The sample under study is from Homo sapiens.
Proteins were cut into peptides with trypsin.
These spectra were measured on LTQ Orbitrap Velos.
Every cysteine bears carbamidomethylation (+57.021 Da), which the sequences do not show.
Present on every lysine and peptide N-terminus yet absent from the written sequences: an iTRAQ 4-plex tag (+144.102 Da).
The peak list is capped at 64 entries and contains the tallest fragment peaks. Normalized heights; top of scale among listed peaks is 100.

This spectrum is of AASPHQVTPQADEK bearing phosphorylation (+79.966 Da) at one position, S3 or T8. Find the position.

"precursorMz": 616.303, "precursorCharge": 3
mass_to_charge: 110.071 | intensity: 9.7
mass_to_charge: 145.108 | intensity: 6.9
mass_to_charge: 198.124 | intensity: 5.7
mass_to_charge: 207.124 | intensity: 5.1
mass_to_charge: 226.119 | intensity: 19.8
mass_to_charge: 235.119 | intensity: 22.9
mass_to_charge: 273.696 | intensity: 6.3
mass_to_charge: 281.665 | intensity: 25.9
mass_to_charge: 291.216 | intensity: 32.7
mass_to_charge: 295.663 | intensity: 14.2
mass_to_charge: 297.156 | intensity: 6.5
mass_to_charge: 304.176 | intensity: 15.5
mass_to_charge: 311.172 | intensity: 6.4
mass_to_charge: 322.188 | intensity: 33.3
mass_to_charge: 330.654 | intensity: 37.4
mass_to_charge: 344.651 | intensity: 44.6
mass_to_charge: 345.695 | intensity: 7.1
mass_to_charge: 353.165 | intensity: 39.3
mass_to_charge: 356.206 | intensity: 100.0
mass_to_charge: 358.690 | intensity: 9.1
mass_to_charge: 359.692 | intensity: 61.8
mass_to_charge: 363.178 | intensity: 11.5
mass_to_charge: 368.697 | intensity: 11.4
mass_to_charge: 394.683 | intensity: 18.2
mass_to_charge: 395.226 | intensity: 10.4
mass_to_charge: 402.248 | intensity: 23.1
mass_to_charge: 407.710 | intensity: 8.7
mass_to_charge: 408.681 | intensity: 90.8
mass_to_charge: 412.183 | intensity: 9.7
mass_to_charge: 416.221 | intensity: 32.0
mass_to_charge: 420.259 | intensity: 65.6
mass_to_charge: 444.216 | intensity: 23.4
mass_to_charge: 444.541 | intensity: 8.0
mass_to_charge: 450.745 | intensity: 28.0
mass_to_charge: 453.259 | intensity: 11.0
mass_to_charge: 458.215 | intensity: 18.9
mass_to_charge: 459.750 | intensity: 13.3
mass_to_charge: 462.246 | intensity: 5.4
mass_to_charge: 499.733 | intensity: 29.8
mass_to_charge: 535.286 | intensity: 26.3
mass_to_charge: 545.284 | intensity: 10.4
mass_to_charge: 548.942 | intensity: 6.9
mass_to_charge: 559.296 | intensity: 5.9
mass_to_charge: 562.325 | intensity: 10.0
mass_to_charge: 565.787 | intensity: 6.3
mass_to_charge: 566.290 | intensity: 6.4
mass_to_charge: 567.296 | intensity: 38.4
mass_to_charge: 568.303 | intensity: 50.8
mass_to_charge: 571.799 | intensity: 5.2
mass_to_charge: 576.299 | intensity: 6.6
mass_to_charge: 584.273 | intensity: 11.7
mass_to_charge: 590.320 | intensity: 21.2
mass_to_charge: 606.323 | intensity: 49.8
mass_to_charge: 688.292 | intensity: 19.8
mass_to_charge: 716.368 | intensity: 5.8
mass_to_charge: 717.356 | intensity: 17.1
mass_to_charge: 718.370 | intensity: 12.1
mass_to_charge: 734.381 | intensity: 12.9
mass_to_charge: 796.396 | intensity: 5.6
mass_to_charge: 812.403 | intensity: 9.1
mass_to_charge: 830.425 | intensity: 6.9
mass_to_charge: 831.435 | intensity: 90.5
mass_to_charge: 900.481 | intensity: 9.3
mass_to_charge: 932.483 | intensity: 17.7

Evidence: b5(2+) at 344.651, b6(2+) at 408.681 and b5 at 688.292. Fits S3. Does not fit T8. So it is S3: AAS[Phospho]PHQVTPQADEK.

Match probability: 99%
Annotated peaks: b3-H3PO4 at 356.206, b6(2+) at 408.681, y6 at 831.435, y2 at 420.259, b6-H3PO4(2+) at 359.692, y4 at 606.323, b5(2+) at 344.651, y1 at 291.216, y6(2+) at 416.221, b8-H2O(2+) at 499.733, y3 at 535.286, y2-H2O at 402.248, int. PH at 235.119, b5-H3PO4 at 590.320, b5 at 688.292, int. PQ at 226.119, b7(2+) at 458.215, y7 at 932.483, y5-NH3 at 717.356, b5-H3PO4(2+) at 295.663, b8-H3PO4(2+) at 459.750, y5 at 734.381, b6-H3PO4 at 718.370, int. PHQ at 363.178, b4-H3PO4 at 453.259, int. PQAD at 412.183, immonium H at 110.071, y5-H2O(2+) at 358.690, y6-NH3(2+) at 407.710, whole tag at 145.108, int. PQA at 297.156, y5-H2O at 716.368, int. PQ-CO at 198.124, int. PHQV at 462.246, y9-NH3(2+) at 571.799, int. PH-CO at 207.124